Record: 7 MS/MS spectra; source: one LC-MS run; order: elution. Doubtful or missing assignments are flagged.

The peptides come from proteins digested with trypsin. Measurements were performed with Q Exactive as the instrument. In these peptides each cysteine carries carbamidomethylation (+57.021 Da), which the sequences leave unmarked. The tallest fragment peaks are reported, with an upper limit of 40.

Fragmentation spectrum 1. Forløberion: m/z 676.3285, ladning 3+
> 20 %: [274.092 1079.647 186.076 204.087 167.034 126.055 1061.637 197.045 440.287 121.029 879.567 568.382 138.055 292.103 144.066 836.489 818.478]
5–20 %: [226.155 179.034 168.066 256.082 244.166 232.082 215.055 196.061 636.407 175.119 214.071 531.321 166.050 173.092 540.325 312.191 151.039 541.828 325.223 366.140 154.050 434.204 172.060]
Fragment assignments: none made
Sequence: none found

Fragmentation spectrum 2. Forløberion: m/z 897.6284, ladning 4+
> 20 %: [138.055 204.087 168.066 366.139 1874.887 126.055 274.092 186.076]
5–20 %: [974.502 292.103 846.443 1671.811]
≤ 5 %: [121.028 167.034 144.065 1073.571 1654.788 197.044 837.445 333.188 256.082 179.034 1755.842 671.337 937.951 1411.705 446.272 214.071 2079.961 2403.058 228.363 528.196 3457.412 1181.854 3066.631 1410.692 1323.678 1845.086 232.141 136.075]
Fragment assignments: 232.141 -> y2; 333.188 -> y3; 446.272 -> y4; 846.443 -> y8; 974.502 -> y9; 1073.571 -> y10; 1323.678 -> y12; 1410.692 -> y13; 138.055 -> HexNAc fragment; 144.065 -> HexNAc fragment; 168.066 -> HexNAc-2H2O; 186.076 -> HexNAc-H2O; 204.087 -> HexNAc; 274.092 -> NeuAc-H2O; 292.103 -> NeuAc; 366.139 -> HexHexNAc; 528.196 -> Hex2HexNAc; 937.951 -> Y1²⁺; 1671.811 -> Y0; 1874.887 -> Y1; 136.075 -> imm Y; 1411.705 -> y13 iso1
Sequence: FN(HexNAc4Hex5NeuAc1)SSYVQGTNQITGR as its M+2 isotope
Estimated probability: 90%
Elemental formula: C144H229N27O78 | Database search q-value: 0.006

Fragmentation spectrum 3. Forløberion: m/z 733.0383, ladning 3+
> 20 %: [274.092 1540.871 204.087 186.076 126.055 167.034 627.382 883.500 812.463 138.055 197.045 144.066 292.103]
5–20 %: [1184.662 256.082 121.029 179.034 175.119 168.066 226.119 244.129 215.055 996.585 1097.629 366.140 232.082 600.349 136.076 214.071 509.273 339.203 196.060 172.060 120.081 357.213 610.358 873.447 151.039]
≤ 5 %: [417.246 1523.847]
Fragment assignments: 175.119 -> y1; 417.246 -> y3; 627.382 -> y5; 812.463 -> y7; 883.500 -> y8; 996.585 -> y9; 1097.629 -> y10; 1184.662 -> y11; 244.129 -> b3; 357.213 -> b4; 610.358 -> y5-NH3; 226.119 -> b3-H2O; 339.203 -> b4-H2O; 138.055 -> HexNAc fragment; 144.066 -> HexNAc fragment; 168.066 -> HexNAc-2H2O; 186.076 -> HexNAc-H2O; 204.087 -> HexNAc; 274.092 -> NeuAc-H2O; 292.103 -> NeuAc; 366.140 -> HexHexNAc; 1540.871 -> Y0
Sequence: AATLSTLAGQPLLER plus O-linked sugar of composition HexNAc1Hex1NeuAc1 (+656.228 Da), site not determined
Estimated probability: 90%

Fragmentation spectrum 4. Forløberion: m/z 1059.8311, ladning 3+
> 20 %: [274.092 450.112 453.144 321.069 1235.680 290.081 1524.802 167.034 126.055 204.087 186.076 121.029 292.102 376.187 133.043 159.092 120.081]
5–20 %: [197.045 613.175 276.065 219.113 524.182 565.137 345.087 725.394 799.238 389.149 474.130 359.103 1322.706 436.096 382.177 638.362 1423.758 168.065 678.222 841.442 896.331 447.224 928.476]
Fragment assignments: none made
Sequence: unassigned

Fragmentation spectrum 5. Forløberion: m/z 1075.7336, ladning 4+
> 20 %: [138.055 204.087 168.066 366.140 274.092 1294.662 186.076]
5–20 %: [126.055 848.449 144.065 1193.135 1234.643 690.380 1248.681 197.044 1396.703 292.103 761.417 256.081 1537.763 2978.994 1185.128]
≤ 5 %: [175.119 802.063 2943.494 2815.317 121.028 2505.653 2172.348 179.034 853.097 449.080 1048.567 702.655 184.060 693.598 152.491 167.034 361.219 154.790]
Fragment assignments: 175.119 -> y1; 361.219 -> y3; 690.380 -> y6; 761.417 -> y7; 848.449 -> y8; 1048.567 -> y10; 1248.681 -> y12; 138.055 -> HexNAc fragment; 144.065 -> HexNAc fragment; 168.066 -> HexNAc-2H2O; 186.076 -> HexNAc-H2O; 204.087 -> HexNAc; 274.092 -> NeuAc-H2O; 292.103 -> NeuAc; 366.140 -> HexHexNAc; 1193.135 -> Y0²⁺; 1294.662 -> Y1²⁺
Sequence: GCLLLSHLN(HexNAc4Hex5NeuAc1)ETVTVSASLESVR as its M+1 isotope
Estimated probability: 90%
Elemental formula: C174H292N34O88S | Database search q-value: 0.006

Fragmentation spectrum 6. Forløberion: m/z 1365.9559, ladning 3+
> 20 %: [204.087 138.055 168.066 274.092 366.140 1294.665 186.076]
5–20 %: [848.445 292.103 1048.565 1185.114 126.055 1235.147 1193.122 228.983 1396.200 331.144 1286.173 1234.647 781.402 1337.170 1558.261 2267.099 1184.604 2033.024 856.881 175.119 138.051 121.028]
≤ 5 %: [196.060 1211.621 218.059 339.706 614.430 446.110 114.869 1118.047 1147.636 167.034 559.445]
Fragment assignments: 175.119 -> y1; 848.445 -> y8; 1048.565 -> y10; 1147.636 -> y11; 218.059 -> b2; 331.144 -> b3; 781.402 -> b7; 138.055 -> HexNAc fragment; 168.066 -> HexNAc-2H2O; 186.076 -> HexNAc-H2O; 204.087 -> HexNAc; 274.092 -> NeuAc-H2O; 292.103 -> NeuAc; 366.140 -> HexHexNAc; 1193.122 -> Y0²⁺; 1294.665 -> Y1²⁺; 1396.200 -> Y2²⁺; 1558.261 -> Y4²⁺
Sequence: GCLLLSHLN(HexNAc3Hex5NeuAc1)ETVTVSASLESVR
Estimated probability: 90%
Elemental formula: C166H279N33O83S | Error: +2.7 ppm | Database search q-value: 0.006

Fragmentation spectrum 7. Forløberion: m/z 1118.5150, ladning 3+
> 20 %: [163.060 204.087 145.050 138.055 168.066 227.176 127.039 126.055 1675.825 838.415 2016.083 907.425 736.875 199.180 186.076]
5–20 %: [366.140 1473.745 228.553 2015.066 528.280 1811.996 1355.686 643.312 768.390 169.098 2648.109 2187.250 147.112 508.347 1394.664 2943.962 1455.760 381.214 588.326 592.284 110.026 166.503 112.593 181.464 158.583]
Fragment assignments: 147.112 -> y1; 381.214 -> y3; 528.280 -> y4; 643.312 -> y5; 907.425 -> y7; 736.875 -> y13²⁺; 227.176 -> b2; 508.347 -> b5; 199.180 -> a2; 138.055 -> HexNAc fragment; 168.066 -> HexNAc-2H2O; 186.076 -> HexNAc-H2O; 204.087 -> HexNAc; 366.140 -> HexHexNAc; 1811.996 -> Y0; 2015.066 -> Y1; 169.098 -> internal PA; 2016.083 -> Y1 iso1
Sequence: ILIPALGN(HexNAc2Hex7)ITYDFSFK as its M+1 isotope
Estimated probability: 90%
Elemental formula: C146H230N20O68 | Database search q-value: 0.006